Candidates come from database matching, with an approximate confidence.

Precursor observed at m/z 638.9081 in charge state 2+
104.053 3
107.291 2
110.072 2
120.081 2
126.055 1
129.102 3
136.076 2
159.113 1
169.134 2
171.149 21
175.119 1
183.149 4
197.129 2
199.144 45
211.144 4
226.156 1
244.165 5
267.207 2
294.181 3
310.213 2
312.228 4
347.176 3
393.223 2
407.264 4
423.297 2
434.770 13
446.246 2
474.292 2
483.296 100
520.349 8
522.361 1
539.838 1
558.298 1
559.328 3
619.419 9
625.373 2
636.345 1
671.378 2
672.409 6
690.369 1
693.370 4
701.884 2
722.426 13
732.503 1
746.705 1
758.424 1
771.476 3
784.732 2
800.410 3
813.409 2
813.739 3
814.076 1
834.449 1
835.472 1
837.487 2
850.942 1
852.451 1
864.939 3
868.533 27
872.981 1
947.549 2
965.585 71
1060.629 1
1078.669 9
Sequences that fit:
  VVIPPVLIVCPK [very strong]
Modified residues: none | Formula: C62H109N13O13S | Monoisotopic mass: 1275.7989 Da | Precursor error: +2.2 ppm | Intensity explained: 83% | Backbone bonds with an ion: 9 of 11 | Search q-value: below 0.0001 | Protein: Non-specific serine/threonine protein kinase (Amuc_1769, B2UMN1) | Taxon: Akkermansia muciniphila
Peak labels: y2 (244.165) | y3 (347.176) | y4 (446.246) | y5 (559.328) | y6 (672.409) | y7 (771.476) | y8 (868.533) | y8(2+) (434.770) | y9 (965.585) | y9(2+) (483.296) | y10 (1078.669) | y10(2+) (539.838) | b2 (199.144) | b3 (312.228) | y1-18 (129.102) | y2-18 (226.156) | a2 (171.149) | internal PV-28 (169.134) | internal IP-28 (183.149) | internal PV (197.129) | internal IP (211.144) | internal PPV (294.181) | internal VIP (310.213) | internal VIPP (407.264) | internal PVLI (423.297) | internal PPVLI (520.349) | internal PVLIV (522.361) | internal PPVLIV (619.419) | internal PVLIVC (625.373)
Probable co-eluting peptide: RSNSLLYLIGHTEDEMGGSVFAR, 4+, precursor 638.82. Ions: y1 (175.119) | y3 (393.223) | b5 (558.298) | y6 (636.345) | y7 (693.370) | b7 (834.449)

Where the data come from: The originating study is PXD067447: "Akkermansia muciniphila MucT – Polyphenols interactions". Sample origin: Akkermansia muciniphila ATCC BAA-835. Experimental condition: strain: MucT (ATCC BAA-835); material: cells; medium: basal medium; treatment: vehicle control; time: 21 h. Digestion of the proteins employed trypsin. Mass spectrometer Orbitrap Exploris 480, fragmentation HCD.